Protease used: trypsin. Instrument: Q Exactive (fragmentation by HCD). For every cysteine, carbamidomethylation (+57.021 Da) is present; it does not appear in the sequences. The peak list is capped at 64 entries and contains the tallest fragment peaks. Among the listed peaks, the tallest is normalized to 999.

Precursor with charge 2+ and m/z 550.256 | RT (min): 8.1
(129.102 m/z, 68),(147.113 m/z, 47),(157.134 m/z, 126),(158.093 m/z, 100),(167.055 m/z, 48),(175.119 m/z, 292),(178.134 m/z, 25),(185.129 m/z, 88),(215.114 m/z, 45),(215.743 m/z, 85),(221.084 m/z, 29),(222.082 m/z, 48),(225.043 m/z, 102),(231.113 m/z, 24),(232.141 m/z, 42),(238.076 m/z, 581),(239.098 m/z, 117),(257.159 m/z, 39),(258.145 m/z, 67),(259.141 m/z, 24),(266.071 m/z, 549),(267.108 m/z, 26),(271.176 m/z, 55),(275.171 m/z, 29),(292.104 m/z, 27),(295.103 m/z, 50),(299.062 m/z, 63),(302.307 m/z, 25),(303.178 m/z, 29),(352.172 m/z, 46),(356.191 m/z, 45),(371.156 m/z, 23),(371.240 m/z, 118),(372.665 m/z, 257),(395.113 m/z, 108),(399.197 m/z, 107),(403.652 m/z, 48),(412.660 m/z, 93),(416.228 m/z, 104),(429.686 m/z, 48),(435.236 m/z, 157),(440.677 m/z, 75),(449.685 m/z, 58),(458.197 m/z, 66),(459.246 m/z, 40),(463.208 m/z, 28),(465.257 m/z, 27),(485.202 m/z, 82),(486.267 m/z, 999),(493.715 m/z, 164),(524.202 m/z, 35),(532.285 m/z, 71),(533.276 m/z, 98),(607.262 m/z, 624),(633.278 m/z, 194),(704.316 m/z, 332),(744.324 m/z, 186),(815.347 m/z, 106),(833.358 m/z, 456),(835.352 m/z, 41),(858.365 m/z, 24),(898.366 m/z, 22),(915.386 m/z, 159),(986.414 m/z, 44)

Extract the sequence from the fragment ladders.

A neutral mass of 1098.497 Da follows from the precursor at m/z 550.256 with charge 2+.

y ladder from the C-terminus, baseline water + proton = 19.018:
y1 175.119: +156.101 = R
y2 232.141: +57.022 = G
y3 303.178: +71.037 = A
y4 463.208: +160.030 = C(+57.02)
y6 607.262: +144.054 = a gap that may be G + S (this step gives no order)
y7 744.324: +137.062 = H
y8 858.365: +114.041 = N
y9 915.386: +57.021 = G
y10 986.414: +71.028 = A
The last y ion falls 113.09 short of MH+, which corresponds to L/I

Take a proton (1.007) as the start and read the b series from the N-terminus:
b2 185.129: +184.122 = a gap that may be A + L/I (this step gives no order)
b4 356.191: +171.062 = a gap that may be G + N (this step gives no order)

Together the steps give LAGNH[144.054]CAGR, with each open stretch written as its mass. Each L may be isoleucine.

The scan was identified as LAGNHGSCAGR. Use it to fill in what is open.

144.054 Da is GS, whose residues add up to 144.053.
Whole peptide: calculated 1098.499 Da, measured 1098.497.

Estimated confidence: 0.99
Peaks accounted for: [(607.262, "y6"), (175.119, "y1"), (372.665, "y7^2+"), (744.324, "y7"), (493.715, "y10^2+"), (915.386, "y9"), (157.134, "a2"), (158.093, "y1-NH3"), (185.129, "b2"), (485.202, "y10-NH3^2+"), (458.197, "y9^2+"), (449.685, "y9-NH3^2+"), (429.686, "y8^2+"), (215.114, "y2-NH3"), (356.191, "b4"), (986.414, "y10"), (232.141, "y2"), (303.178, "y3"), (463.208, "y4"), (267.108, "y5-NH3^2+"), (858.365, "y8"), (898.366, "y9-NH3")]